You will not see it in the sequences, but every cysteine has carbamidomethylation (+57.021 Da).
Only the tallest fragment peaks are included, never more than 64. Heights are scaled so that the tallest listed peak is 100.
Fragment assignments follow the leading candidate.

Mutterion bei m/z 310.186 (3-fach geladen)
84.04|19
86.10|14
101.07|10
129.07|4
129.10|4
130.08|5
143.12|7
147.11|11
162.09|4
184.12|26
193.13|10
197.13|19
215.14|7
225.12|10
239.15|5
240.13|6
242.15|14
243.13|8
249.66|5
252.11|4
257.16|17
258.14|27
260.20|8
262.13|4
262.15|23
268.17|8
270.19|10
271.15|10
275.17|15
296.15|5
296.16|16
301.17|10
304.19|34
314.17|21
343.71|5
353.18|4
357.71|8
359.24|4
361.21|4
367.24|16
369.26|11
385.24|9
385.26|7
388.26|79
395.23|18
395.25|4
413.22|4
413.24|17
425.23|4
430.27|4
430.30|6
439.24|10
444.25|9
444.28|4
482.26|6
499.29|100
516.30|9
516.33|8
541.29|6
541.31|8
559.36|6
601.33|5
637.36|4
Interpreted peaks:
147.11	y1
275.17	y2
388.26	y3
343.71	y6^2
243.13	b2
314.17	b3
413.24	b4
541.29	b5
257.16	y2-18
258.14	y2-17
499.29	y4-17
225.12	b2-18
296.16	b3-18
395.23	b4-18
637.36	b6-17
215.14	a2
385.24	a4
304.19	prec-18^3
242.15	int. QI
84.04	imm(E-18)
86.10	imm(L/I)
101.07	imm(Q)
Suggested sequence: ELAVQIQK (very strong, 99%)
Formula: C41H73N11O13 | Theoretical neutral mass: 927.5389 Da | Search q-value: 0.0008 | From protein: Eukaryotic initiation factor 4A-III (EIF4A3, P38919) | Protein positions: 117-124 | Observed mass: 927.536 Da

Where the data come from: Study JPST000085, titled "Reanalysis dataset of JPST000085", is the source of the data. Taxon: Homo sapiens. Sample details: strain: 585A1 induced pluripotent stem cell line; material: cells. The proteins were cleaved with trypsin. Tandem mass spectra were obtained on TripleTOF 5600.